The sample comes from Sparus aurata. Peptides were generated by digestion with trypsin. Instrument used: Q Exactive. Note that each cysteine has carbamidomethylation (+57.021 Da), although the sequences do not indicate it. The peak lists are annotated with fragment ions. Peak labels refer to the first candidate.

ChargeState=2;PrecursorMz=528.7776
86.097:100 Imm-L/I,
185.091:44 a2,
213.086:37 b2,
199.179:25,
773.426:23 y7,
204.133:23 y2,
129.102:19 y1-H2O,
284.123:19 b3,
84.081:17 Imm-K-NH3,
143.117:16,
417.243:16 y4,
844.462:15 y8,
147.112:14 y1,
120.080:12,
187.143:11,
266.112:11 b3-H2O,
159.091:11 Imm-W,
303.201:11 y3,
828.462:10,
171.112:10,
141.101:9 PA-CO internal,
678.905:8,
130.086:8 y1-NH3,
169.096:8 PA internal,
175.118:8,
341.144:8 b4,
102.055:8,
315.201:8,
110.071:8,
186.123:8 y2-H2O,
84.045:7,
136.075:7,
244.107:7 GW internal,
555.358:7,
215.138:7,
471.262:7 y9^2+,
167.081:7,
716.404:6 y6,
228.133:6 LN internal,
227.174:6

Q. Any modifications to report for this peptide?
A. None.

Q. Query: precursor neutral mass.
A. 1055.541 Da, obtained as 2 × (m/z − 1.00728).

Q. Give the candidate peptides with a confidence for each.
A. DPAGWLNVGK
Assignment confidence: near certain, 99%